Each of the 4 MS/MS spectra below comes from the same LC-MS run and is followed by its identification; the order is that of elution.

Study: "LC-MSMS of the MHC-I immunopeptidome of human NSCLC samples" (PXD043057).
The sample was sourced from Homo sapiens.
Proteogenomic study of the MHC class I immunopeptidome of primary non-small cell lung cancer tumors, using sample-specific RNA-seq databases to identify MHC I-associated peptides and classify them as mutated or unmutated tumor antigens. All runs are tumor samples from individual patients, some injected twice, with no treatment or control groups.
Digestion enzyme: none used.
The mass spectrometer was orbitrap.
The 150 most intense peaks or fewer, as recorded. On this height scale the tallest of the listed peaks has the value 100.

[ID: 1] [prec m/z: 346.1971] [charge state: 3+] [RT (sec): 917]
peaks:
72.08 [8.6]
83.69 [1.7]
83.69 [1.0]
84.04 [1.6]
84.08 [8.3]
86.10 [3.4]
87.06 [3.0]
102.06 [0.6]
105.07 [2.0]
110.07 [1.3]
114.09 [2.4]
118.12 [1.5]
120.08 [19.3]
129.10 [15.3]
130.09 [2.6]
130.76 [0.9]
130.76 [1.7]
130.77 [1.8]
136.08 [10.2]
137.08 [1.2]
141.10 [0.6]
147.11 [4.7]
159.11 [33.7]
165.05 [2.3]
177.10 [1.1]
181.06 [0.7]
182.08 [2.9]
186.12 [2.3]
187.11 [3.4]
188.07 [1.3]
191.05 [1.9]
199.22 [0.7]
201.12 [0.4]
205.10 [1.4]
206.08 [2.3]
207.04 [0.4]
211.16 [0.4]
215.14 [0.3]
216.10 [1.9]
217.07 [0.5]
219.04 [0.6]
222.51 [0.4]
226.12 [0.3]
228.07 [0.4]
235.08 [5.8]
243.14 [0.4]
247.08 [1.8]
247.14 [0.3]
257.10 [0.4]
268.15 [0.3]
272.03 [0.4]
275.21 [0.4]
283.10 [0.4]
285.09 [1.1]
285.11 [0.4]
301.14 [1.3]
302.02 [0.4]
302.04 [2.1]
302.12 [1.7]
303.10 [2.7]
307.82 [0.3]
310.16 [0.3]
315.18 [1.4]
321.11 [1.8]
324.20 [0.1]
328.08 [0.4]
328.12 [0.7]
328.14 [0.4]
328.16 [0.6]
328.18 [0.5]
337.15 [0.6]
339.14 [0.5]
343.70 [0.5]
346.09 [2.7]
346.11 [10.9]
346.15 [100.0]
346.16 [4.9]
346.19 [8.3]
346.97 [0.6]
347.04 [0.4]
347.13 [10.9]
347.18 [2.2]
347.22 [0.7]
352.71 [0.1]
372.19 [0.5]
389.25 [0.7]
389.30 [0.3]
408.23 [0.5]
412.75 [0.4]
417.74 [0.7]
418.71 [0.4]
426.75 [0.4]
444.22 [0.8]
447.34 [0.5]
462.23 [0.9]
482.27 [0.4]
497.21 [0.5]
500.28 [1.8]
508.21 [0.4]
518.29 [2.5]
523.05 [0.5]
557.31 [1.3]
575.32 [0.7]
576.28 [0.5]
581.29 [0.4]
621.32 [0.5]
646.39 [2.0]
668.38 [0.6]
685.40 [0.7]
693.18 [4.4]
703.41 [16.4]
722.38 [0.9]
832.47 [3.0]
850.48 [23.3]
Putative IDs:
1) SVFGKENKK - 99%
Monoisotopic mass: 1035.5713 Da; Error: -1.8 ppm; Stretches of unproven order: S1-V2
Peak assignments: 147.11: y1 | 275.21: y2 | 389.25: y3 | 518.29: y4 | 646.39: y5 | 703.41: y6 | 850.48: y7 | 187.11: b2 | 129.10: y1-H2O | 130.09: y1-NH3 | 500.28: y4-H2O | 315.18: y5-NH3++ | 685.40: y6-H2O | 832.47: y7-H2O | 159.11: a2 | 177.10: internal FG-CO | 186.12: internal GK | 205.10: internal FG | 243.14: internal NK | 372.19: internal KEN | 462.23: internal FGKE | 72.08: V immonium | 84.04: E-H2O immonium | 84.08: K-NH3 immonium | 87.06: N immonium | 102.06: E immonium | 120.08: F immonium

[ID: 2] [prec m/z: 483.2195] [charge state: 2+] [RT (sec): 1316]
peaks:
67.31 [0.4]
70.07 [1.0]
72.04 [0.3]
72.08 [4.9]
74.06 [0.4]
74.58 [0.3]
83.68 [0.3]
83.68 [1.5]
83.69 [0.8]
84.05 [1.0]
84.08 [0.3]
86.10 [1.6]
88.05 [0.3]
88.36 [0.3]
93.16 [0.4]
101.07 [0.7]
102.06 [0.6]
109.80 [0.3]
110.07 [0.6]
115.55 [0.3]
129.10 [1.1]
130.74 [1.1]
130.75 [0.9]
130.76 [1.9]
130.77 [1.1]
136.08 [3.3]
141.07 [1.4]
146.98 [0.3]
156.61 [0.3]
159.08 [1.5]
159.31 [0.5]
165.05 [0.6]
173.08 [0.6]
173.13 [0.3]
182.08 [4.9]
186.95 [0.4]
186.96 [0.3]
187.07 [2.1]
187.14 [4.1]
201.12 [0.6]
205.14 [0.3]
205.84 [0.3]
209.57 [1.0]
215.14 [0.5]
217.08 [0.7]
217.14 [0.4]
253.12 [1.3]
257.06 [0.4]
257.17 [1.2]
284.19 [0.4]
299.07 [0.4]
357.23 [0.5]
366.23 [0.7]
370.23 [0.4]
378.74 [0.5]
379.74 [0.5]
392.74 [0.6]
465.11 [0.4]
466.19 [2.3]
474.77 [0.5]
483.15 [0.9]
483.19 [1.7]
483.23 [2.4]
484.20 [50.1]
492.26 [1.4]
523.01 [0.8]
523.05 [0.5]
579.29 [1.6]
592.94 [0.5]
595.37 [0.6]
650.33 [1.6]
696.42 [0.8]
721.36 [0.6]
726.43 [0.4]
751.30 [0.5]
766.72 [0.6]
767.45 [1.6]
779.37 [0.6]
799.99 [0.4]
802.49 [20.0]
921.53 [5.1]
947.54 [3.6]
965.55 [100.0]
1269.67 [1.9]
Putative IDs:
1) GEEASPRGY - 90%
Monoisotopic mass: 964.4250 Da; Error: -0.6 ppm; Stretches of unproven order: G1-E2, P6-G8
Peak assignments: 182.08: y1 | 492.26: y4 | 579.29: y5 | 650.33: y6 | 779.37: y7 | 187.07: b2 | 159.08: a2 | 70.07: P immonium | 84.05: E-H2O immonium | 102.06: E immonium | 136.08: Y immonium

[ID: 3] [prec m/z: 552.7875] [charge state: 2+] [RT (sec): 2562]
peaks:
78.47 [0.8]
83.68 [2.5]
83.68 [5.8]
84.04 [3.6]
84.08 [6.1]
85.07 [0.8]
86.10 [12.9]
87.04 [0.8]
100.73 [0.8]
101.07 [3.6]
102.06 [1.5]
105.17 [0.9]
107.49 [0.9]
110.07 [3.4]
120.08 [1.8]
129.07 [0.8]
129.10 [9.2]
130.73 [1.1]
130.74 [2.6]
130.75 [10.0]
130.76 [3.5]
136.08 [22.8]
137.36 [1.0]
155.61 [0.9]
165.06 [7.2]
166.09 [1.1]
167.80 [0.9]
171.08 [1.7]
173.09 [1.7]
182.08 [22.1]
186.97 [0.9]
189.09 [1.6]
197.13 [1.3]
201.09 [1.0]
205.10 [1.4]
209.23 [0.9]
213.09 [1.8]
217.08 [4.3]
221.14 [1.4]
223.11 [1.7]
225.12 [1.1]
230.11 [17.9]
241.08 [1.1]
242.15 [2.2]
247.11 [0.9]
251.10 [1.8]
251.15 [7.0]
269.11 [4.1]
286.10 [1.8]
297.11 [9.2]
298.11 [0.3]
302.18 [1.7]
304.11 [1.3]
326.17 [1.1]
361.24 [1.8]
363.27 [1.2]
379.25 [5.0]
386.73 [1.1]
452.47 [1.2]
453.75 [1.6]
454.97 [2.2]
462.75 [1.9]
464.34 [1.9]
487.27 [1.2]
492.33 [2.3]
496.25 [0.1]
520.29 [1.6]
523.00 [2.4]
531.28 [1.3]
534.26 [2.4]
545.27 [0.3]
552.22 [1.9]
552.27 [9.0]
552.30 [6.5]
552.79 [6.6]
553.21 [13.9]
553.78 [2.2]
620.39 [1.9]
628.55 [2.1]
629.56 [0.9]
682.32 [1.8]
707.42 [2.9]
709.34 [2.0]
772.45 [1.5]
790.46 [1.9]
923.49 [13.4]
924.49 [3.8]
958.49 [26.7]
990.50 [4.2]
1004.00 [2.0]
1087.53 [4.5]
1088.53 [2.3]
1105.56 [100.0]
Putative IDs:
1) KLHLQSTDY - 99%
Monoisotopic mass: 1103.5611 Da; Error: -0.6 ppm; Stretches of unproven order: K1-H3
Peak assignments: 182.08: y1 | 297.11: y2 | 379.25: b3 | 492.33: b4 | 620.39: b5 | 707.42: b6 | 923.49: b8 | 361.24: b3-H2O | 302.18: b5-NH3++ | 790.46: b7-H2O | 464.34: a4 | 286.10: internal STD-H2O | 304.11: internal STD | 84.04: Q-NH3 immonium | 84.08: K-NH3 immonium | 86.10: L/I immonium | 101.07: Q immonium | 110.07: H immonium | 136.08: Y immonium | 298.11: y2 M+1 | 924.49: b8 M+1

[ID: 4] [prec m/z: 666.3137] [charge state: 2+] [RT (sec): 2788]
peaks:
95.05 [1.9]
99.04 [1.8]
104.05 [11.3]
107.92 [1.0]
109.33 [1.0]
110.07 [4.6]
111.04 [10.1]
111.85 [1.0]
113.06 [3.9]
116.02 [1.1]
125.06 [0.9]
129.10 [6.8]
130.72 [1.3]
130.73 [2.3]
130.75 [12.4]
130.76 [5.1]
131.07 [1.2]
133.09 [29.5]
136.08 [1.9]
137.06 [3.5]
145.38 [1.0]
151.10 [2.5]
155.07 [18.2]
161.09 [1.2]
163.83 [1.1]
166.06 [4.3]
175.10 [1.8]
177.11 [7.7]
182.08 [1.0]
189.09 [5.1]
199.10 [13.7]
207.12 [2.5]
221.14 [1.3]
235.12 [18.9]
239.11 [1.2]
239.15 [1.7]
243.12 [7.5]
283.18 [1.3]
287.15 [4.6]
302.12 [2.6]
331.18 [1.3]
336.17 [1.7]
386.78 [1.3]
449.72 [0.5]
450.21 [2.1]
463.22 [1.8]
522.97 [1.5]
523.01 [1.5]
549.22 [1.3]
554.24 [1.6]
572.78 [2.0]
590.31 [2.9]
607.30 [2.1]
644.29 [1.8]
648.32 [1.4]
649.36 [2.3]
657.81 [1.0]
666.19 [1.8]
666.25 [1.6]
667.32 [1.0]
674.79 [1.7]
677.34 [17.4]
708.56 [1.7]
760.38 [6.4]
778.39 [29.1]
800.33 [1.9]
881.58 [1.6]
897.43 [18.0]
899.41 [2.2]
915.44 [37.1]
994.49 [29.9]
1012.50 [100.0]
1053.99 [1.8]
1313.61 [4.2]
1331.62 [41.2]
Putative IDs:
1) STMPHTSGMNRL - 99%
Monoisotopic mass: 1330.6122 Da; Error: +0.5 ppm; Stretches of unproven order: S1-T2, G8-L12
Peak assignments: 590.31: y5 | 677.34: y6 | 778.39: y7 | 915.44: y8 | 1012.50: y9 | 189.09: b2 | 554.24: b5 | 760.38: y7-H2O | 897.43: y8-H2O | 994.49: y9-H2O | 302.12: b3-H2O | 161.09: a2 | 1331.62: prec | 207.12: internal PH-CO | 235.12: internal PH | 239.11: internal HT | 336.17: internal PHT | 104.05: M immonium | 110.07: H immonium